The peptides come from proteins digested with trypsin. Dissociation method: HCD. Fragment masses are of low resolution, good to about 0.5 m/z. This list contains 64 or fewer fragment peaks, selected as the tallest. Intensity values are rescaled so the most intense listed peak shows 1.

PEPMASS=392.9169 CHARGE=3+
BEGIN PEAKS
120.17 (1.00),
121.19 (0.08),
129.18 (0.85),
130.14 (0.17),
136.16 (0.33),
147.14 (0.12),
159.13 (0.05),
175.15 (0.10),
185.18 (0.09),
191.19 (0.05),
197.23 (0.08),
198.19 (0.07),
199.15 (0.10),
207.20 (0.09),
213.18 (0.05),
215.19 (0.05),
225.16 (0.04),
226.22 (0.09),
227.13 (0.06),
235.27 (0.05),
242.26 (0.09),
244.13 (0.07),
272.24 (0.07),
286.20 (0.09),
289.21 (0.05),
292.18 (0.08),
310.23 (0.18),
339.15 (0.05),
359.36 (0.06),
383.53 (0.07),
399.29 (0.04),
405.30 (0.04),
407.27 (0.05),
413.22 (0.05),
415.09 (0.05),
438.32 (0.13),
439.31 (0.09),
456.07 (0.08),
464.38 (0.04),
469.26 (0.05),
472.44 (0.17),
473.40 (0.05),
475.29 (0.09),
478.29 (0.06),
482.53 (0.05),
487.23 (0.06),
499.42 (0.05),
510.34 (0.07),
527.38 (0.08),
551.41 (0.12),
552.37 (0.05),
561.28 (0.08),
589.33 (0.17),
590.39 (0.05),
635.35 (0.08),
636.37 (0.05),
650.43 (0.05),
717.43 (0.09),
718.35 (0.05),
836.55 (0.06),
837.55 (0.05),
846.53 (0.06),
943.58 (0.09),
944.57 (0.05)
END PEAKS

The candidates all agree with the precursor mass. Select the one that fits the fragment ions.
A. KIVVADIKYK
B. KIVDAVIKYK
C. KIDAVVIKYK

KIVDAVIKYK, choice B.

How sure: 0.99
Fragment annotation:
y1 147.14
y2 310.23
y3 438.32
y4 551.41
y5 650.43
y7 836.55
b2 242.26
b5 527.38
y1-H2O 129.18
y2-H2O 292.18
b2-NH3 225.16
b5-NH3 510.34
imm. Y 136.16
y4 iso1 552.37